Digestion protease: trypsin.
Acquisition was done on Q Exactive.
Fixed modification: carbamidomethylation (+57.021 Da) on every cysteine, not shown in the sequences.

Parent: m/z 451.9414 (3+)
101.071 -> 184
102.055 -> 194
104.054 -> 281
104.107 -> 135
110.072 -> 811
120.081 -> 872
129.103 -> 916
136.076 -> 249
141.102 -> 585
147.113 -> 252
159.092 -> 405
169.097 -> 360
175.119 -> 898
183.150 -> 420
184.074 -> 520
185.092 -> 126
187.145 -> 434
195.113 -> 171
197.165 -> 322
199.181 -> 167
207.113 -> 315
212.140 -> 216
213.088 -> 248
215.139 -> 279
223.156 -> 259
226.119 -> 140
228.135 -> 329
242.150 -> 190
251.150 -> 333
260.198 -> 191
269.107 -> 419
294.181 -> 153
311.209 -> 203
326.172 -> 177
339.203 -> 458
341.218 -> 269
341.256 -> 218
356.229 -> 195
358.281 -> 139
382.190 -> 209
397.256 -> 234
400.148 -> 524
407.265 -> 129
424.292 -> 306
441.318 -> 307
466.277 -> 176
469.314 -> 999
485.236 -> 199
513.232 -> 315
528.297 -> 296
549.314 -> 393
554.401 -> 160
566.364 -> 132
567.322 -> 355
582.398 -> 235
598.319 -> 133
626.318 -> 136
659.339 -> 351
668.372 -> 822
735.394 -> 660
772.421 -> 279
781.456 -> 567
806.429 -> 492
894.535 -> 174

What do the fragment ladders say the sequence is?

Given a precursor m/z of 451.9414 and a charge of 3+, the neutral mass equals 1352.802 Da.

From a start of water plus a proton (19.018), the y ions read from the C-terminal end:
y1 147.113: +128.095 = K
y2 260.198: +113.085 = L/I
y3 397.256: +137.058 = H
y4 528.297: +131.041 = M
y5 659.339: +131.042 = M
y6 772.421: +113.082 = L/I
The gap from the last y ion to the whole peptide (MH+) is 581.39, which corresponds to a gap of unknown composition

Starting from a proton (1.007), the b series reads from the N-terminus:
b(n) 356.229: +355.222 = a gap of unknown composition
b(n) 469.314: +113.085 = L/I
b(n) 582.398: +113.084 = L/I

What the steps support is <355.222>LLLMMHLK; they leave the rest open. Mass does not tell L from I, so L stands for either.

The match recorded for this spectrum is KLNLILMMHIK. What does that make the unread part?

The gap of 355.222 is KLN, calculated 355.222.
Total: 1352.804 Da calculated, 1352.802 Da from the precursor.

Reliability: very high, 99%
Fragment matches: 147.113 y1, 260.198 y2, 397.256 y3, 528.297 y4, 659.339 y5, 772.421 y6, 356.229 b3, 469.314 b4, 582.398 b5, 129.103 y1-H2O, 339.203 b3-NH3, 441.318 a4, 554.401 a5, 341.218 int. LNL, 382.190 int. MHI, 400.148 int. MMH, 513.232 int. LMMH, 104.054 M immonium, 110.072 H immonium